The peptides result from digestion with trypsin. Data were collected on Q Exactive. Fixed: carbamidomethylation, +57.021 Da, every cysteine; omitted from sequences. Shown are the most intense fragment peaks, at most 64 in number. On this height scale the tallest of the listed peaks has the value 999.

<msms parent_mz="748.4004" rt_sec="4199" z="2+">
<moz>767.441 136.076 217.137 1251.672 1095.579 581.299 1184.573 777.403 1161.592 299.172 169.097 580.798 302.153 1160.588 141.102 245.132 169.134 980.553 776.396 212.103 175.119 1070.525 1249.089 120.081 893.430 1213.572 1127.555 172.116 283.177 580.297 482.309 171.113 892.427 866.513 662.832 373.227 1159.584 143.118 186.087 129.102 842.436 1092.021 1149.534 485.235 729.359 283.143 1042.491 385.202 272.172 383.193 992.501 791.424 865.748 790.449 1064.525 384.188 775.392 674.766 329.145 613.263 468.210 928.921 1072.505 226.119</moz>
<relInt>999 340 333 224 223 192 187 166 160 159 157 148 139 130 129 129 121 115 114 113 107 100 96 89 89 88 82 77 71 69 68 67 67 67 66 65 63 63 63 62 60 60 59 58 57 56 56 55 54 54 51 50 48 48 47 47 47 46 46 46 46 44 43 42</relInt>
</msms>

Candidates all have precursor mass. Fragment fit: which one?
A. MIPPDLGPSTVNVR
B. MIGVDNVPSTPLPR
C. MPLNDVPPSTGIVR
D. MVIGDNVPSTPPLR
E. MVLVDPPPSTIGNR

B, i.e. MIGVDNVPSTPLPR. Match counts for b and y ions: 3 for A, 11 for B, 1 for C, 7 for D and 1 for E.

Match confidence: secure, 99%
Ion assignments:
  175.119 y1
  217.137 a2
  245.132 b2
  272.172 y2
  302.153 b3
  329.145 int VDN
  383.193 int PSTP
  482.309 y4
  613.263 b6-NH3
  729.359 b7
  767.441 y7
  866.513 y8
  980.553 y9
  1095.579 y10
  1251.672 y12